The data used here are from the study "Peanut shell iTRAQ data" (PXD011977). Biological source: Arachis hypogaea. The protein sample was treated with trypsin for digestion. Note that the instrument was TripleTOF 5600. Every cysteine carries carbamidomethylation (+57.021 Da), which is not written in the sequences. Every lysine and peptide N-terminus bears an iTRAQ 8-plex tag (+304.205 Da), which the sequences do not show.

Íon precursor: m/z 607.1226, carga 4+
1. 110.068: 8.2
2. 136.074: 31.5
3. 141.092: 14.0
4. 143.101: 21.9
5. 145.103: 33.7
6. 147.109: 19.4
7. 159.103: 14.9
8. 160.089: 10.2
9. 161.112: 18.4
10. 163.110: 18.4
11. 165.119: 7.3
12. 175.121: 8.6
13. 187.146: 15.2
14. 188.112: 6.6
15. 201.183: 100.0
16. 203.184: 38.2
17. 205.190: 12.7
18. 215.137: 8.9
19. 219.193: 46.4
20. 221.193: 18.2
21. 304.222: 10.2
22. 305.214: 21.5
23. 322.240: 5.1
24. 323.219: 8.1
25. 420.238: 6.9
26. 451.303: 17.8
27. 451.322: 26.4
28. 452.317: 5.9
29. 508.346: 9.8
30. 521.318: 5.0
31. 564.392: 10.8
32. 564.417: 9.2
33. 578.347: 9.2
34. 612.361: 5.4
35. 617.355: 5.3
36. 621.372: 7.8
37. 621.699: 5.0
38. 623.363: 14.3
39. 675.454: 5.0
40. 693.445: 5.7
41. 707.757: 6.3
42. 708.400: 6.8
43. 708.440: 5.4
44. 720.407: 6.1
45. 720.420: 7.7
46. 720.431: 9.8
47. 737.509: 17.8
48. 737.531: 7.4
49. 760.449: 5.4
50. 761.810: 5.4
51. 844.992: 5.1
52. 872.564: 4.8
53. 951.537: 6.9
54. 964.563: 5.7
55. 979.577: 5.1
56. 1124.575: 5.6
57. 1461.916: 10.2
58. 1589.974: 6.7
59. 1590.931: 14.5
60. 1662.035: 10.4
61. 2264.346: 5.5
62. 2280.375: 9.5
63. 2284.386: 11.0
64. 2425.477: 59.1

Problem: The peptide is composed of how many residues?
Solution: 10 residues in total.

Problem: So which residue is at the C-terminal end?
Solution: Lysine (K).

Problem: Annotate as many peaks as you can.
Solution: y1 (451.322); y2 (564.392); y3 (693.445); y6 (964.563); y9 2+ (844.992); b1 (737.509); b4 (1461.916); b5 (1590.931); b7 3+ (578.347); b8 3+ (621.372); b9-NH3 2+ (979.577); a2 (872.564); parent (2425.477); imm Y (136.074); whole tag (305.214)

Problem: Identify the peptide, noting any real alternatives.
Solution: KYKEEAAELK
Estimated confidence: 0.99

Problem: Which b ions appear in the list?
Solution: b1, b4, b5, b7 and b8.